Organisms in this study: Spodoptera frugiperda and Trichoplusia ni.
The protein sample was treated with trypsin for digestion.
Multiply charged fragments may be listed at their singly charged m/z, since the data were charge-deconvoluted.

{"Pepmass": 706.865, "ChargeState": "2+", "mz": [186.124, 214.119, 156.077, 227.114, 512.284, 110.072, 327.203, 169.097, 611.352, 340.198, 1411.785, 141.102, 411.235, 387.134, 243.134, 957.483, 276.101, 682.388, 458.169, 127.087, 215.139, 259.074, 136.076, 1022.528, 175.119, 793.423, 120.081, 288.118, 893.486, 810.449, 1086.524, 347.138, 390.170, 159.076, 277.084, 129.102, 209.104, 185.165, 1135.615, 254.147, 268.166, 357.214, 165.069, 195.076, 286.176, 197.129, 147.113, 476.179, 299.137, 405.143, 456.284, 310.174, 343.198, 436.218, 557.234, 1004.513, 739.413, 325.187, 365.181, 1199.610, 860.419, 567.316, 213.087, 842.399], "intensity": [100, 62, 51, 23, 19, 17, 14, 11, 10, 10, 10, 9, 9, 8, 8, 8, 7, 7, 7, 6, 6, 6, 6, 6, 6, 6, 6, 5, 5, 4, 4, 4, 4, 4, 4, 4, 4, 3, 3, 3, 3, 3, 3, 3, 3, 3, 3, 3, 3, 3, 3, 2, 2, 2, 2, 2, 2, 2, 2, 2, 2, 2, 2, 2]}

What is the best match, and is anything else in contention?
NVIEM(ox)QAVTALAH
Posterior probability: 99%

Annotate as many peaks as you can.
186.124 (a2), 214.119 (b2), 156.077 (y1), 227.114 (y2), 512.284 (y5), 110.072 (imm. H), 327.203 (b3), 611.352 (y6), 340.198 (y3), 411.235 (y4), 387.134 (int EM(ox)Q-H2O), 243.134 (int IE), 957.483 (y9), 276.101 (int M(ox)Q), 682.388 (y7), 215.139 (int IE-CO), 259.074 (int EM(ox)-H2O), 1022.528 (y10-CH4SO), 793.423 (y8-NH3), 893.486 (y9-CH4SO), 810.449 (y8), 1086.524 (y10), 347.138 (int M(ox)QA), 390.170 (int IEM(ox)), 277.084 (int EM(ox)), 209.104 (y2-H2O), 1135.615 (y11-CH4SO), 268.166 (int TAL-H2O), 357.214 (int TALA), 286.176 (int TAL), 476.179 (int EM(ox)QA), 405.143 (int EM(ox)Q), 310.174 (b3-NH3), 343.198 (int AVTA), 1199.610 (y11)

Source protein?
Nucleolar GTP-binding protein 1 (LOC118279740, A0A9R0E2Y3, Spodoptera frugiperda), residues 234 to 246 (other genes whose proteins hold it: 3).

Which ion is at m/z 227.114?
The ion y2 gives the peak at m/z 227.114; it corresponds to the last 2 residues (AH), charge 1+.